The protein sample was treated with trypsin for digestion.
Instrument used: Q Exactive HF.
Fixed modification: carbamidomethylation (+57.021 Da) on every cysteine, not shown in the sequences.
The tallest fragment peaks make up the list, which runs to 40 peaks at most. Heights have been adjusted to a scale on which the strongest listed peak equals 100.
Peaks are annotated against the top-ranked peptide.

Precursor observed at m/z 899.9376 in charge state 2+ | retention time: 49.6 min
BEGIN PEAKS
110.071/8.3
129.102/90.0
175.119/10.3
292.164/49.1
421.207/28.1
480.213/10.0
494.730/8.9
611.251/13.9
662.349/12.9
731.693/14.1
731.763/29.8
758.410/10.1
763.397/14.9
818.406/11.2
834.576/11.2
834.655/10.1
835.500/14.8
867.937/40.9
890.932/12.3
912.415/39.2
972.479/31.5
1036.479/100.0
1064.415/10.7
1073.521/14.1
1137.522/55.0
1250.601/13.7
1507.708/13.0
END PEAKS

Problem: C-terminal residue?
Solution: K, that is, lysine.

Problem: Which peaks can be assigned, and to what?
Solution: [(129.102, "y1-H2O+"), (292.164, "b2+"), (421.207, "b3+"), (480.213, "y4+"), (611.251, "y5+"), (662.349, "b5+"), (763.397, "b6+"), (818.406, "y14++"), (867.937, "p-CH4SO++"), (890.932, "p-H2O++"), (972.479, "y9-CH4SO+"), (1036.479, "y9+"), (1073.521, "y10-CH4SO+"), (1137.522, "y10+"), (1250.601, "y11+"), (1507.708, "y13+")]

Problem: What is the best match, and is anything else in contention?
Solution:
1. YKEQLTPSQLMGM(+15.99)EK (95%)
2. YKEQLTPSQLM(+15.99)GMEK (5%)
Same sequence; the site is what is uncertain.

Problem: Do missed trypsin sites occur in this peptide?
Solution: 1 found, after K2.

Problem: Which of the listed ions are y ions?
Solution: y4, y5, y9, y10, y11, y13 and y14.

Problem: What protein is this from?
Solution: Transcription factor A, mitochondrial (Tfam, P40630), residues 116 to 130.

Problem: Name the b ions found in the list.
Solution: b2, b3, b5 and b6.